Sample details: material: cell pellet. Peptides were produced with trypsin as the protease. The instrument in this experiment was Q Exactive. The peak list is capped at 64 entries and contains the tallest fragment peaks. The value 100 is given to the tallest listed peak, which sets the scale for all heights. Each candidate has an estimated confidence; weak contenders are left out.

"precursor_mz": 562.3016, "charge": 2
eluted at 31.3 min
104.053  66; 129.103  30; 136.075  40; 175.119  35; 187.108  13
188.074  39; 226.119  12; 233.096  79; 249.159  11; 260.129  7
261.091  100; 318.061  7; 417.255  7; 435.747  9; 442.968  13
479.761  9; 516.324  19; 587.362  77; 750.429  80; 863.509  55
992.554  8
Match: MELYAVNKR 0.99
Calculated monoisotopic mass: 1122.5856 Da | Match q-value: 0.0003 | Source protein: Solute-binding protein family 5 domain-containing protein (HMPREF9195_01701, A0AA87NNS8) | Location: 575-583 | Precursor neutral mass: 1122.589 Da
Peak identities: 261.091 [b2], 750.429 [y6], 233.096 [a2], 587.362 [y5], 104.053 [imm(M)], 863.509 [y7], 136.075 [imm(Y)], 175.119 [y1], 516.324 [y4], 992.554 [y8], 417.255 [y3]